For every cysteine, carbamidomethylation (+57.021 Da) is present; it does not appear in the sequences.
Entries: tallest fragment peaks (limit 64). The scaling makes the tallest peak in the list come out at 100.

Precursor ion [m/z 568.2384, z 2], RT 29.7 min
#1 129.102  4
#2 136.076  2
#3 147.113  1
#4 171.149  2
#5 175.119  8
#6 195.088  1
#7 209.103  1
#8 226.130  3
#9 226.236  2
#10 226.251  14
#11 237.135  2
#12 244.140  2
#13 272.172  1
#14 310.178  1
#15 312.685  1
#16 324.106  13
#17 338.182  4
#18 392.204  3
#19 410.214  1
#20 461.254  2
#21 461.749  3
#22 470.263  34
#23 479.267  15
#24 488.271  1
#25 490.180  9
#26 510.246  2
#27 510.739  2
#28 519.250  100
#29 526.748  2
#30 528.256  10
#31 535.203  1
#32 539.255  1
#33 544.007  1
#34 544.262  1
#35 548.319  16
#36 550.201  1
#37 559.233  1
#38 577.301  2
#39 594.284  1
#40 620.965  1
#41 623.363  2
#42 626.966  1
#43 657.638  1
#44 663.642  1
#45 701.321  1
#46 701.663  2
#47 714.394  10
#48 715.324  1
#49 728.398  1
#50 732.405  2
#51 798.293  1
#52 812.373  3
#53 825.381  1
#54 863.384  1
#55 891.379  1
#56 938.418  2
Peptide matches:
1. RS(ph)PS(ph)PLYR (90%)
2. S(ph)RPS(ph)PLYR (10%)
Modified residues: phosphorylation on S2 and phosphorylation on S4 | Mass error: -0.2 ppm | Backbone bonds with an ion: 5 of 7 | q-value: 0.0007
Fragment assignments for the first candidate: 136.076 [Y immonium], 175.119 [y1+], 226.130 [b2-H3PO4+], 324.106 [b2+], 338.182 [y2+], 519.250 [precursor-H3PO4++], 548.319 [y4+], 559.233 [precursor-H2O++], 714.394 [y6-H3PO4+], 715.324 [y5+], 798.293 [b6+], 812.373 [y6+], 863.384 [b7-H3PO4+]

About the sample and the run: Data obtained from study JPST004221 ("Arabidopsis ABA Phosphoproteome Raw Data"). Species of origin: Arabidopsis thaliana. The enzyme used for digestion was trypsin. Run on Q Exactive, fragmented with HCD.